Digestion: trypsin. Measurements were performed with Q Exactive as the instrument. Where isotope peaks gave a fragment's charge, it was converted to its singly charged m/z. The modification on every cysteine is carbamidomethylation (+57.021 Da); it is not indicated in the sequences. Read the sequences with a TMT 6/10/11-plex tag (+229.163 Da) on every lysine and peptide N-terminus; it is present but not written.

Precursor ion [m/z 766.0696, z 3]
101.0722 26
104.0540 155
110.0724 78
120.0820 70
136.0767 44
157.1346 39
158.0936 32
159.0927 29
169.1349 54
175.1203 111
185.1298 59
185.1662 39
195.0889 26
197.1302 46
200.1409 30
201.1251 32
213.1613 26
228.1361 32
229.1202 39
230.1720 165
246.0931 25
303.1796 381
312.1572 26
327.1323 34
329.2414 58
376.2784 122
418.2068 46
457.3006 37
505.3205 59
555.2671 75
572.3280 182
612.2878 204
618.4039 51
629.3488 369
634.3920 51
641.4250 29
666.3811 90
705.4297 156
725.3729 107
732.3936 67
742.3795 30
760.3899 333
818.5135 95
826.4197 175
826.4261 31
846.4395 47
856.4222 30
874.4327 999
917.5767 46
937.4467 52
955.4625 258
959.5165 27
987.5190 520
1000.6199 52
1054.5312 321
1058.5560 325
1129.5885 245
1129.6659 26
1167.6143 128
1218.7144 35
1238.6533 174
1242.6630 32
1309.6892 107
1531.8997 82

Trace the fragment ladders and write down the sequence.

Since the precursor at m/z 766.0696 has charge 3+, its neutral mass is 2295.187 Da.

y series, C-terminal residue first, counted from water plus a proton (19.018):
y1 175.1203: +156.1025 = R
y ion 303.1796: +128.0593 = a gap that may be Q, or A + G (this step gives no order)
y ion 418.2068: +115.0272 = D
y ion 555.2671: +137.0603 = H
y ion 612.2878: +57.0207 = G
y ion 725.3729: +113.0851 = L/I
y ion 826.4197: +101.0468 = T
y ion 955.4625: +129.0428 = E
y ion 1054.5312: +99.0687 = V
y ion 1167.6143: +113.0831 = L/I
y ion 1238.6533: +71.0390 = A
y ion 1309.6892: +71.0359 = A
Step from the last y ion to MH+: 986.51 = a gap of unknown composition

b ladder from the N-terminus, baseline proton = 1.007:
b1 329.2414: +328.2341 = V with the terminal +229.16
b ion 457.3006: +128.0592 = a gap that may be Q, or A + G (this step gives no order)
b ion 572.3280: +115.0274 = D
b ion 629.3488: +57.0208 = G
b ion 760.3899: +131.0411 = M
b ion 874.4327: +114.0428 = N
b ion 987.5190: +113.0863 = L/I
b ion 1058.5560: +71.0370 = A
b ion 1129.5885: +71.0325 = A

These steps get as far as V[128.0592]DGMNLAALVETLGHD[128.0593]R, leaving the gaps open. L = Leu or Ile.

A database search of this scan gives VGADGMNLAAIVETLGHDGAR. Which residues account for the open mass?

- GA: calculated 128.059, observed 128.0592
- GA: calculated 128.059, observed 128.0593
Total: 2295.184 Da calculated, 2295.187 Da from the precursor.

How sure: 0.99
Assigned peaks: 104.0540 -> imm M | 110.0724 -> imm H | 157.1346 -> int(LA-CO) | 158.0936 -> y1-NH3 | 175.1203 -> y1 | 185.1298 -> int(LA) | 185.1662 -> int(IV-CO) | 195.0889 -> int(GH) | 200.1409 -> int(NL-CO) | 201.1251 -> int(VE-CO) | 213.1613 -> int(IV) | 228.1361 -> int(NL) | 229.1202 -> int(VE) | 230.1720 -> whole tag | 246.0931 -> int(MN) | 303.1796 -> y3 | 329.2414 -> b1 | 418.2068 -> y4 | 457.3006 -> b3 | 555.2671 -> y5 | 572.3280 -> b4 | 612.2878 -> y6 | 629.3488 -> b5 | 725.3729 -> y7 | 732.3936 -> a6 | 742.3795 -> b6-H2O | 760.3899 -> b6 | 826.4197 -> y8 | 846.4395 -> a7 | 856.4222 -> b7-H2O | 874.4327 -> b7 | 937.4467 -> y9-H2O | 955.4625 -> y9 | 959.5165 -> a8 | 987.5190 -> b8 | 1054.5312 -> y10 | 1058.5560 -> b9 | 1129.5885 -> b10 | 1167.6143 -> y11 | 1238.6533 -> y12 | 1309.6892 -> y13